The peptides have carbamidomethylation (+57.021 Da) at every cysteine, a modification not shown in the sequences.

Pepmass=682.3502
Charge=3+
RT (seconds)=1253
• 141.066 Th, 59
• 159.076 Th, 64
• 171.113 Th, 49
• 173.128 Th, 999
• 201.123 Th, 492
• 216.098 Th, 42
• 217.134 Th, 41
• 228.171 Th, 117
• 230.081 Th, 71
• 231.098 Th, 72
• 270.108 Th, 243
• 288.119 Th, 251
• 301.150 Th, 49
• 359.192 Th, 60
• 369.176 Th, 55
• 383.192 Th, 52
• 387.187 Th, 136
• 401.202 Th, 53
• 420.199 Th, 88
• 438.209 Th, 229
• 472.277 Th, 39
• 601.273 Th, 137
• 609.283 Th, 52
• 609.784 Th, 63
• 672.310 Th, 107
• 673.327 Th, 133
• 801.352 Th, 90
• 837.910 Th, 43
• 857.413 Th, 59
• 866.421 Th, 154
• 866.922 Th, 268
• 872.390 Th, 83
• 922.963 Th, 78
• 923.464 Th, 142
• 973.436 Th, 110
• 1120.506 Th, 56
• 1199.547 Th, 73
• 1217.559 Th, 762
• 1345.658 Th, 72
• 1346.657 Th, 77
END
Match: SLIGTEVKPFTAEAYHN(-17.03)GK
Estimated confidence: leaning
Also possible: none in contention
Explained peaks: y3 (301.150), y4 (438.209), y5 (601.273), y6 (672.310), y7 (801.352), y8 (872.390), y9 (973.436), y10 (1120.506), y11 (1217.559), y11++ (609.283), y12 (1345.658), y12++ (673.327), y15++ (837.910), y16++ (866.421), y17++ (922.963), b2 (201.123), b5 (472.277), y4-H2O (420.199), y11-H2O (1199.547), y16-H2O++ (857.413), a2 (173.128), internal-GT-H2O (141.066), internal-GT (159.076), internal-IG (171.113), internal-VK (228.171), internal-TE (231.098), internal-GTE-H2O (270.108), internal-GTE (288.119), internal-GTEV (387.187), internal-IGTE (401.202), y11++ 13C (609.784), y16++ 13C (866.922), y17++ 13C (923.464), y12 13C (1346.657)

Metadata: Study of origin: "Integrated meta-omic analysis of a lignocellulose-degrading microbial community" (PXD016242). Sample conditions: organism: SEM1b microbial consortium (Ruminiclostridium thermocellum, Coprothermobacter proteolyticus, Methanothermobacter thermautotrophicus and others); material: cells from culture; medium: spruce cellulose medium; time: 13 h. Digest: trypsin. Instrument: Q Exactive, HCD.